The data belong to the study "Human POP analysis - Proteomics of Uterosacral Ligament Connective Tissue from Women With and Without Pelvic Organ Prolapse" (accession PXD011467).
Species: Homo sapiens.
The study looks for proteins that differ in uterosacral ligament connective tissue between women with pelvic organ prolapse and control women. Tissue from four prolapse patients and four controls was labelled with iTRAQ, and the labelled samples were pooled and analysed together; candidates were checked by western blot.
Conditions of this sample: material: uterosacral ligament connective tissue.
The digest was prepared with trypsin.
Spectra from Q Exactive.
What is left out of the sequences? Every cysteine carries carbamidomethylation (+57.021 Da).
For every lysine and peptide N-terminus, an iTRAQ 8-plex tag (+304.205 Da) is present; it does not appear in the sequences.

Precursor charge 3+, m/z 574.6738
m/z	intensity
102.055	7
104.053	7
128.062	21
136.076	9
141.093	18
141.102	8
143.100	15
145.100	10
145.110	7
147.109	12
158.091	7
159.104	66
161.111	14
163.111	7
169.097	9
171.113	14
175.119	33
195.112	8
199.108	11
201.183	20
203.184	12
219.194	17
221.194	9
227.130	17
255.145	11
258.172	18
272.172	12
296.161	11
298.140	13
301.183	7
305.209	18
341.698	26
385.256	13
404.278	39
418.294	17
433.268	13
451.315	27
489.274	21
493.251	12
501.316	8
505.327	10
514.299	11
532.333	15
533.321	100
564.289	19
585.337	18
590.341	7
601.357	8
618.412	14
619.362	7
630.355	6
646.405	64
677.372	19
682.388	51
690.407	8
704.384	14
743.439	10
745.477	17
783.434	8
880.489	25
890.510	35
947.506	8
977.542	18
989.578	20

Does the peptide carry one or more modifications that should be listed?
Nope.

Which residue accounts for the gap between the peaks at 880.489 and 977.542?
Gap of 97.053 observed, consistent with residue mass 97.053 for proline (P).

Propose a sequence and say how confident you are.
1) VELVPPTPAEIPR: 99%

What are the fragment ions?
533.321 b2, 646.405 b3, 682.388 y6, 404.278 b1, 175.119 y1, 341.698 y6(2+), 880.489 y8, 489.274 y9(2+), 977.542 y9, 585.337 y5, 745.477 b4, 171.113 int PT-CO, 618.412 a3, 385.256 y3, 298.140 int PAE, 272.172 y2, 514.299 y4, 296.161 int PPT, 199.108 int PT, 255.145 y2-NH3, 505.327 a2, 169.097 int PA, 195.112 int PP, 141.102 int PA-CO, 783.434 y7, 102.055 Imm-E, 158.091 y1-NH3